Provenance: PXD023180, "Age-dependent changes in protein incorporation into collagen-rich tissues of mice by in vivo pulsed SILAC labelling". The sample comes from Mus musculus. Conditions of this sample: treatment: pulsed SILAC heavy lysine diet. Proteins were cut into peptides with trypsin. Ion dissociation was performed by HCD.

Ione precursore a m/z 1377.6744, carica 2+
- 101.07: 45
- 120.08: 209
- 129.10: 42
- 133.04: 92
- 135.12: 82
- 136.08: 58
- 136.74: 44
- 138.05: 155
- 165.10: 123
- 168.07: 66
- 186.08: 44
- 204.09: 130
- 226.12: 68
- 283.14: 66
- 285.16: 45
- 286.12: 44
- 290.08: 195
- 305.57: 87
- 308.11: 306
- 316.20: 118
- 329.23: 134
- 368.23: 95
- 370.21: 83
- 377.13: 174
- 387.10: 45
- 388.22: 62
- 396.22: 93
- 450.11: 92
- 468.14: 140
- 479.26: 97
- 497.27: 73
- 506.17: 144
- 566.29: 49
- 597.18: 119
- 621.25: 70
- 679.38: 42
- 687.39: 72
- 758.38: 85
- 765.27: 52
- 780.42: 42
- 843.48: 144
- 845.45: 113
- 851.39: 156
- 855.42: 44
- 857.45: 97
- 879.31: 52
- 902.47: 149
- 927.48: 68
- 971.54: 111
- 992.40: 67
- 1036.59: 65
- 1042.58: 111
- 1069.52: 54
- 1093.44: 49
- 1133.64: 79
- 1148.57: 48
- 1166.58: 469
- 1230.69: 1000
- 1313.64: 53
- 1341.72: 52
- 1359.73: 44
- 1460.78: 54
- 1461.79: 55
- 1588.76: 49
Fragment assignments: y2+ +YK[+6.0201] = 316.20, y7+ = 758.38, y8+ +V = 857.45, y10+ +PD = 1069.52, y11+ +P = 1166.58, y12+ +F = 1313.64, b5+ = 621.25, b13+ = 1588.76, y1-H2O+ = 135.12, y11-H2O+ = 1148.57, imm. Q = 101.07, imm. F = 120.08, imm. Y = 136.08
Peptide candidates:
1) FSQEEIK[+6.0201]NMWAAFPPDVGGNVDYK[+6.0201] [high, 90%]
Mods: a heavy SILAC label on K7 and a heavy SILAC label on K24 | Molecular formula: C113[13C]12H180N30O38S | Theoretical neutral mass: 2753.3198 Da | Precursor error: +5.2 ppm | Matched intensity: 21% | Bonds covered: 7 of 23 | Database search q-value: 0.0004 | Order taken from the database: F1-E5, I6-A12, P15-D16, G18-D22, Y23-K24